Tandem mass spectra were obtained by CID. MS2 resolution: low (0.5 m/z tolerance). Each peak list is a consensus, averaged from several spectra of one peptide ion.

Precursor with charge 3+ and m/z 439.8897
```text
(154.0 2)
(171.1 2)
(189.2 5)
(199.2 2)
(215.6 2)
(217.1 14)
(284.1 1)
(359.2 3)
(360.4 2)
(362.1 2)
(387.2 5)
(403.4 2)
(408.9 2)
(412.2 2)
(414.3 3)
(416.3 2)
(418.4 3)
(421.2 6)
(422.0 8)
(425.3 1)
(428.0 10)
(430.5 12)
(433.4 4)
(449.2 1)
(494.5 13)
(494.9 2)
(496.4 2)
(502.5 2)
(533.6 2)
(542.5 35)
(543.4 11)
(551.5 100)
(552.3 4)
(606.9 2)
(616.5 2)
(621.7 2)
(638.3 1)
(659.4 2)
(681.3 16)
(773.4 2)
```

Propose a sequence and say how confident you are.
SENTINYHLAR
Match confidence: 0.99
Other candidates: n/a

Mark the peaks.
m/z 551.5: y9^2+
m/z 542.5: y9-H2O^2+
m/z 217.1: b2
m/z 494.5: y8^2+
m/z 387.2: y6^2+
m/z 189.2: a2
m/z 414.3: b4-H2O
m/z 359.2: y3
m/z 199.2: b2-H2O
m/z 606.9: y10-H2O^2+
m/z 496.4: y4
m/z 773.4: y6